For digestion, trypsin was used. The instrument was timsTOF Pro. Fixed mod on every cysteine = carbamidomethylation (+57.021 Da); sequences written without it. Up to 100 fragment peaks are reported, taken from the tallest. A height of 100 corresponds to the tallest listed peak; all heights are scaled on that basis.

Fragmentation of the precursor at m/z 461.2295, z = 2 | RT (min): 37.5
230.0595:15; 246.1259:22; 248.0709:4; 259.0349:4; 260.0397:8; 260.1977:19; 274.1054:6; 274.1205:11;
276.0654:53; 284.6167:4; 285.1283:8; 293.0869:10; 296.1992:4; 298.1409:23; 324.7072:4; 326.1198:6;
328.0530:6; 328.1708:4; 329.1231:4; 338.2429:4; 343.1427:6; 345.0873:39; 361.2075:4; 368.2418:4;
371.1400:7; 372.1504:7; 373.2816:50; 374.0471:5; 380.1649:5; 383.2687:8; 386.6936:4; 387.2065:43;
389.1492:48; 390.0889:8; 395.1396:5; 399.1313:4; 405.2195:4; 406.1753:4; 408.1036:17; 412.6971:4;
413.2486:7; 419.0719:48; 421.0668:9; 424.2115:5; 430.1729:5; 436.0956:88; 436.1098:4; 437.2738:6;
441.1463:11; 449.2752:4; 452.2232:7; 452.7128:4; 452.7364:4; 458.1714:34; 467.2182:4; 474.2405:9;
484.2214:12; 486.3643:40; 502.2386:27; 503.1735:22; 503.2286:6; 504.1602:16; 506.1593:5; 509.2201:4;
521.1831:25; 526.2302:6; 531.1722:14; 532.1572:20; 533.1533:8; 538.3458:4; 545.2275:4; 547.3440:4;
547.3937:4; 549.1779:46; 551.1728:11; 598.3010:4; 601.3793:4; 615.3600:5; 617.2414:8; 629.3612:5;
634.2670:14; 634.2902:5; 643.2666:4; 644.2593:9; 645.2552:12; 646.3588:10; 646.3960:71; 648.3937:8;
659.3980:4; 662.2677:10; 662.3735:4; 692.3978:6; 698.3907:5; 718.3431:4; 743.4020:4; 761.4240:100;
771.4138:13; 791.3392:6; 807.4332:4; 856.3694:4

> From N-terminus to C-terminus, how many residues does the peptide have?
Length: 7 residues.

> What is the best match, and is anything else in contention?
1) CDCLLLK, 0.95

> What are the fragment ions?
internal CL-CO (246.1259), a2 (248.0709), y2 (260.1977), internal CL (274.1205), b2 (276.0654), y3 (373.2816), internal CLL (387.2065), internal DCL (389.1492), a3 (408.1036), b3 (436.0956), prec-H2O(2+) (452.2232), prec-NH3(2+) (452.7128), y4 (486.3643), a4 (521.1831), b4-H2O (531.1722), b4 (549.1779), a5 (634.2670), b5-H2O (644.2593), y5 (646.3960), b5 (662.2677), y6 (761.4240)

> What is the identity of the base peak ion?
m/z 761.4240 is identified as y6, representing the last 6 residues (DCLLLK), charge 1+.